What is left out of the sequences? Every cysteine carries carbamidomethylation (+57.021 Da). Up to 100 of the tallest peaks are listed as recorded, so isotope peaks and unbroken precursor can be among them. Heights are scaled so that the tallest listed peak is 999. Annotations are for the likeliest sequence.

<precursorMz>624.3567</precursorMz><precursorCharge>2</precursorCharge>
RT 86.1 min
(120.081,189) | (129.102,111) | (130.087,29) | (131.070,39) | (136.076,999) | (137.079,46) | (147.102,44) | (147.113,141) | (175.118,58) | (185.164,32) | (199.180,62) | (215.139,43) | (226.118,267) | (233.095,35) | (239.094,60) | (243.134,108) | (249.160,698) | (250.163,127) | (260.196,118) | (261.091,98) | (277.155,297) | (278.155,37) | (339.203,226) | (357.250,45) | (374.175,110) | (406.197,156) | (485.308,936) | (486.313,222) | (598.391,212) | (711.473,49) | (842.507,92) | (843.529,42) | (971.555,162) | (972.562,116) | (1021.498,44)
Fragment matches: 136.076 immonium Y, 485.308 y4, 249.160 a2, 277.155 b2, 226.118 internal PQ, 339.203 internal IPQ, 486.313 y4 M+1, 598.391 y5, 971.555 y8, 406.197 b3, 147.113 y1, 250.163 a2 M+1, 260.196 y2, 972.562 y8 M+1, 129.102 y1-H2O, 374.175 internal LEM, 243.134 internal LE, 261.091 internal EM, 842.507 y7, 711.473 y6, 137.079 immonium Y M+1, 215.139 internal LE-CO, 278.155 b2 M+1, 233.095 internal EM-CO, 130.087 y1-NH3
Best match: YLEMIIPQIK - very strong
PTMs: none
Chemical formula: C59H98N12O15S
Precursor mass error: -0.5 ppm
Share of listed intensity explained: 90%
Backbone bonds with an ion: 7 of 9
Order taken from the database: Y1-L2, P7-Q8

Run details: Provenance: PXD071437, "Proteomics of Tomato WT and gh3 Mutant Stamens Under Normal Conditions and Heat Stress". Origin (species): Solanum lycopersicum. Sample details: strain: Micro-Tom; material: stamens from 10 mm floral buds. Proteolytic enzyme: trypsin. Instrument of acquisition: Q Exactive.